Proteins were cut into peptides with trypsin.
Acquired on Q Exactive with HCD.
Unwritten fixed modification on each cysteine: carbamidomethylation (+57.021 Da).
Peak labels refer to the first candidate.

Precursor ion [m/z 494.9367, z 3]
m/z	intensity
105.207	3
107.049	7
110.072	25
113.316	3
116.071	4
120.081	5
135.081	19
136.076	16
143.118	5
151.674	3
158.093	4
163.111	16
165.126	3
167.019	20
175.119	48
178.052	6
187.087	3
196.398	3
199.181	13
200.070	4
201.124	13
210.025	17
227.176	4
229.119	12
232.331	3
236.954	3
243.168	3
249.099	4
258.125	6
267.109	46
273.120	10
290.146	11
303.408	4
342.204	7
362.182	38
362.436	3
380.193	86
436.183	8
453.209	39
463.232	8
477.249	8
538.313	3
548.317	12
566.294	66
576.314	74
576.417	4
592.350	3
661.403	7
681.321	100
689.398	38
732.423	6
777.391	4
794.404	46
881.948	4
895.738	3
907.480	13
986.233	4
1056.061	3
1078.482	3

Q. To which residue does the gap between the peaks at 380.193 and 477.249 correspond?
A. Delta = 97.056; match: proline (P) (residue mass 97.053).

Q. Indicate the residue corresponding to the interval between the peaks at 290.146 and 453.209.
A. The gap is 163.063, which matches tyrosine (Y), residue mass 163.063.

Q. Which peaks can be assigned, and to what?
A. 110.072 imm(H) | 136.076 imm(Y) | 158.093 y1-17 | 175.119 y1 | 199.181 internal-LL-28 | 201.124 internal-LD-28 | 227.176 internal-LL | 229.119 internal-LD | 249.099 b2-18 | 267.109 b2 | 273.120 y2-17 | 290.146 y2 | 342.204 internal-LLD | 362.182 b3-18 | 380.193 b3 | 436.183 y3-17 | 453.209 y3 | 477.249 b4 | 548.317 a5 | 566.294 y4 | 576.314 b5 | 661.403 a6 | 681.321 y5 | 689.398 b6 | 794.404 y6 | 907.480 y7

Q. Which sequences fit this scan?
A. HEIPVLLDLYDR (confidence 0.99)

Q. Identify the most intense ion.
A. m/z 681.321 is due to y5, that is, the last 5 residues (DLYDR), charge 1+.

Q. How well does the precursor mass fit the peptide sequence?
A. The m/z calculates to 494.9366, so the error is +0.3 ppm.

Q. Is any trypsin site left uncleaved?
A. Zero missed sites.

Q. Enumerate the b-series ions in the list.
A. b2, b3, b4, b5 and b6.